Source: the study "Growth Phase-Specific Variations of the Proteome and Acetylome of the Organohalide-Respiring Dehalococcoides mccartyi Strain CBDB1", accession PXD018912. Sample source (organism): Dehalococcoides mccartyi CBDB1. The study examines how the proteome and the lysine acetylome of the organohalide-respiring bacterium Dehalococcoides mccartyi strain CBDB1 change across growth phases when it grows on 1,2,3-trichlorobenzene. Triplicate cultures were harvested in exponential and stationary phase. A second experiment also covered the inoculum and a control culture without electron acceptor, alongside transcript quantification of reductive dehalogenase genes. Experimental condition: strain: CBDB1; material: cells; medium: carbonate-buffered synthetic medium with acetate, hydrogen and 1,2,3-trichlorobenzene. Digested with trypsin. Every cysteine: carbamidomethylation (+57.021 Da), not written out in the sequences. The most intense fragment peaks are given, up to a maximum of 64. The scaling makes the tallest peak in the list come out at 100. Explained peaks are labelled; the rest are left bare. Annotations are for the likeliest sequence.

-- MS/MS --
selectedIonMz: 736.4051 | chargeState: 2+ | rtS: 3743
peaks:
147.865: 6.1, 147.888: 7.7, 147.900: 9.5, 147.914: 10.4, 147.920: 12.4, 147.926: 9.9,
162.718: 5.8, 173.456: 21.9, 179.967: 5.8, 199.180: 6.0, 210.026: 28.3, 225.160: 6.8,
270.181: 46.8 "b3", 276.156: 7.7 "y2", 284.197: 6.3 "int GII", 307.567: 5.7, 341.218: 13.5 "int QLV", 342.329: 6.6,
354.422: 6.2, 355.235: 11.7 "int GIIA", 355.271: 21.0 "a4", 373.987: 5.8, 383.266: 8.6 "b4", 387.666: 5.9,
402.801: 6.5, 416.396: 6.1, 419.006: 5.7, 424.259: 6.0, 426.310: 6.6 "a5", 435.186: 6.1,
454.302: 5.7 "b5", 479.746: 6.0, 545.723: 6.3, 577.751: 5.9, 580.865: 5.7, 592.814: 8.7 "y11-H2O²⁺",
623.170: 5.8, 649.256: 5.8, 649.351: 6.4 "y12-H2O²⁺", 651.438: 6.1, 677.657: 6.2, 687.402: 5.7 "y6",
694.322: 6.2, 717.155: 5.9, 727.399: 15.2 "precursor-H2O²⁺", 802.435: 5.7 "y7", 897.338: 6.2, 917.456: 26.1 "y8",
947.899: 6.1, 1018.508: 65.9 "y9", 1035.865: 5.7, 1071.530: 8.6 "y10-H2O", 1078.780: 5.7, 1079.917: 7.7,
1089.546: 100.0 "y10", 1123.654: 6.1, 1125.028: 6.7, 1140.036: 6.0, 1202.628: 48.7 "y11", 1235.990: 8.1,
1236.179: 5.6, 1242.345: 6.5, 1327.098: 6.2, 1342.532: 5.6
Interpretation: VGIIATDDAQLVEK
Probability correct: 99%
Mods: none
Molecular formula: C64H110N16O23
Calculated mass: 1470.7930 Da
Precursor mass error: +1.8 ppm
Bonds covered: 7 of 13
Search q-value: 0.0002
From protein: 2-C-methyl-D-erythritol 4-phosphate cytidylyltransferase (ispD, Q3ZWE1)
Position in protein: 180-193
Order not fixed by the main ion series: V1-I3, A9-V12, E13-K14